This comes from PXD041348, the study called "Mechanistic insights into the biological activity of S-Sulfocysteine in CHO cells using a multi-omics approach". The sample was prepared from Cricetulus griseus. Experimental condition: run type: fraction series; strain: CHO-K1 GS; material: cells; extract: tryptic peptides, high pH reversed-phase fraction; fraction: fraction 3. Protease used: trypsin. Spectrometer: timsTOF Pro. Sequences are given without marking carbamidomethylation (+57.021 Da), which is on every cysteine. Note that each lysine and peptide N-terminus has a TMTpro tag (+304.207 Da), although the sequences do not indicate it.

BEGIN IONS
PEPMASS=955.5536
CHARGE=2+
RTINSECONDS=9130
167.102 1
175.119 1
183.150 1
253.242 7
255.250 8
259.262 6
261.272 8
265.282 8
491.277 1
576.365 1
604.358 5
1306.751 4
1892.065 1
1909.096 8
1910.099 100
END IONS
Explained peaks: 175.119 is y1 +R, 1306.751 is y12, 491.277 is b2 +EG, 604.358 is b3 +L, 576.365 is a3, 1910.099 is precursor
Proposed peptide: EGLPPILNALEVQGR
Match confidence: 60%
Next best: n/a
Precursor neutral mass: 1909.093 Da